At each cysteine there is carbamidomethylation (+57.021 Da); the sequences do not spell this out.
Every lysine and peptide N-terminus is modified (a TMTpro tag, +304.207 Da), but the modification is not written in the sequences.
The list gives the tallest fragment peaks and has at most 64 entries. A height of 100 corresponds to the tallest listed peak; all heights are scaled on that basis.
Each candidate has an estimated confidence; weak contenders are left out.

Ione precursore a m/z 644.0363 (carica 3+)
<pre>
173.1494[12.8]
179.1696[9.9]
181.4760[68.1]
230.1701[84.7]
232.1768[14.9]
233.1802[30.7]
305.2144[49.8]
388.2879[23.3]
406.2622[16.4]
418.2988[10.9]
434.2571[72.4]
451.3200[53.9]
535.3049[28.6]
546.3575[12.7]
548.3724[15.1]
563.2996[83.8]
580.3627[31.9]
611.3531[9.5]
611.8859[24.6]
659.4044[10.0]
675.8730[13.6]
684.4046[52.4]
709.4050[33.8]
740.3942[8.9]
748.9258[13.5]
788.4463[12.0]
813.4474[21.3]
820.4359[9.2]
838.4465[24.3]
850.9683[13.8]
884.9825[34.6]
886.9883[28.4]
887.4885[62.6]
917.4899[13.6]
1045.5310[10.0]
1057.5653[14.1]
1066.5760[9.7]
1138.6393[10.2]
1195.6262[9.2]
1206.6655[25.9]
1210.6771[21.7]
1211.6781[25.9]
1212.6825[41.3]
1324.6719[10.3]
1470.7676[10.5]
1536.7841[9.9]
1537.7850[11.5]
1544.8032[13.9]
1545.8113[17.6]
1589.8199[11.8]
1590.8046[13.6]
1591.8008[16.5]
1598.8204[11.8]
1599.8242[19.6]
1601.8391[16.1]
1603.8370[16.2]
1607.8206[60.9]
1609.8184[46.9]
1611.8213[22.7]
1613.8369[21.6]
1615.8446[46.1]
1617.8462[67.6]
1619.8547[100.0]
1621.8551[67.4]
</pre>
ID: EEPKEEEK, almost certain
Elemental formula: C66[13C]21H143N13[15N]6O28
Explained intensity: 30%
Bond coverage: 6 of 7
Order not shown by the fragments: P3-K4
Fragment assignments:
b2	563.30
b1	434.26
y1	451.32
y6(2+)	684.40
cleaved tag	305.21
y3	709.41
y2	580.36
a2	535.30
y4	838.45
a1	406.26
b6(2+)	675.87
PKEEE internal	917.49
y7(2+)	748.93
EPKE internal	788.45
EPK internal	659.40
b5(2+)	611.35
y4-H2O	820.44
b7(2+)	740.39

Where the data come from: Organisms in this study: Homo sapiens and Mus musculus. The sample: run type: fraction series; material: hippocampus; tmt channels: wild type and Crbn knockout mice (4 each); fraction: 4. Enzyme used for proteolysis: trypsin. Data were collected with HCD fragmentation on Orbitrap Eclipse.